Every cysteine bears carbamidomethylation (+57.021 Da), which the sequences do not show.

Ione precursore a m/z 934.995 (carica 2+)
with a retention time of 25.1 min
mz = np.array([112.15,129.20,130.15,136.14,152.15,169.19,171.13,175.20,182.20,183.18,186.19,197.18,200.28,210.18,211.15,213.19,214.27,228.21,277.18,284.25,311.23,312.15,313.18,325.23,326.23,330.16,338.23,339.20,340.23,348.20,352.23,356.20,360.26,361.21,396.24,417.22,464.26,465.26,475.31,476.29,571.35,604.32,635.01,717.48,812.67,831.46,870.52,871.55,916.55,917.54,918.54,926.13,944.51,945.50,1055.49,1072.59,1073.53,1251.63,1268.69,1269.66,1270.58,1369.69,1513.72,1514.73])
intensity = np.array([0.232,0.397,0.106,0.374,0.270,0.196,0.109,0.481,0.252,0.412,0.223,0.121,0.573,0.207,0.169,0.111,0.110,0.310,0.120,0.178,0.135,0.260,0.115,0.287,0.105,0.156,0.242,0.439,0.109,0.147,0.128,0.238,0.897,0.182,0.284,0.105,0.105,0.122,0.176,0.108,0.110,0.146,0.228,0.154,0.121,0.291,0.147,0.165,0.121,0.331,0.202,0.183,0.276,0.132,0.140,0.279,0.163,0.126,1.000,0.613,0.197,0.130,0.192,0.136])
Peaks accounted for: y1+ 175.20, a2+ 200.28, b2-H2O+ 210.18, b2+ 228.21, b3-H2O+ 338.23, b3-NH3+ 339.20, b3+ 356.20, y3+ 360.26, y3+ M+1 361.21, b4-NH3+ 396.24, y4+ 475.31, y5+ 604.32, y11++ 635.01, y6+ 717.48, y7+ 831.46, prec-H2O++ 926.13, y8+ 944.51, y8+ M+1 945.50, y9+ 1072.59, y9+ M+1 1073.53, y11+ 1268.69, y11+ M+1 1269.66, y12+ 1369.69, y14+ 1513.72, y14+ M+1 1514.73
Candidate: QVQGSTPVQLNLEN(deam)GKR, 98%
Formula: C78H133N25O28 | Calculated mass: 1867.9752 Da | Share of listed intensity explained: 53% | Cleavages seen: 12 of 16 | Source protein: Multidrug resistance protein MdtE (mdtE, Q8X4L0) | Location: 233-249

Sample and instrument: The analysed material came from Escherichia coli. Experimental condition: material: cell pellet; medium: Mueller-Hinton II broth; time: overnight culture. Enzyme: trypsin. The instrument in this experiment was Orbitrap Fusion Lumos; ions were fragmented by HCD. Fragment m/z values are accurate only to about 0.5.